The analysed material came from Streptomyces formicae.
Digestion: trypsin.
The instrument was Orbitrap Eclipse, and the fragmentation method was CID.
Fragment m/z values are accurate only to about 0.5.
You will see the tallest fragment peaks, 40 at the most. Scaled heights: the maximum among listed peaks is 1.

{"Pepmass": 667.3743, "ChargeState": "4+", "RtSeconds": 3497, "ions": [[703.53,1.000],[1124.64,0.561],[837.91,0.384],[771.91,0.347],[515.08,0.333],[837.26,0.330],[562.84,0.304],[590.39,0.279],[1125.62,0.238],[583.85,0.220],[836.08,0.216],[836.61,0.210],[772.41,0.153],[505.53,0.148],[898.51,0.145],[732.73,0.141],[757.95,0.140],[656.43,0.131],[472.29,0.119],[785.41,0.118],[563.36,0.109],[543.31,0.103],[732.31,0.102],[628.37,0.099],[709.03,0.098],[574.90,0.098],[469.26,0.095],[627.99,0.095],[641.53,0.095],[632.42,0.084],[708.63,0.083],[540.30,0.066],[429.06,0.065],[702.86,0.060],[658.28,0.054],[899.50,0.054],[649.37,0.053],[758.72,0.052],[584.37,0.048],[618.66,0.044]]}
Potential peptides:
1) (+304.21)-K(+304.21)AEAASPAAHPELELAPAER - 99%
Modified residues: a TMTpro tag on the N-terminus and a TMTpro tag on K1; Calculated mass: 2665.4685 Da; Intensity explained: 63%; Bonds covered: 10 of 19; Species: Streptomyces formicae; Neutral mass: 2665.468 Da; Residues the ladder does not order: K1-A5, P11-E12, P17-R20
Peak annotations: 472.29 -> y4 | 515.08 -> b10^3 | 540.30 -> b5^2 | 543.31 -> y5 | 562.84 -> y10^2 | 583.85 -> b6^2 | 590.39 -> b12^3 | 628.37 -> b13^3 | 632.42 -> b7^2 | 656.43 -> y6 | 703.53 -> b9^2 | 709.03 -> b15^3 | 732.73 -> b16^3 | 771.91 -> b10^2 | 785.41 -> y7 | 898.51 -> y8 | 899.50 -> y8 iso1 | 1124.64 -> y10 | 1125.62 -> y10 iso1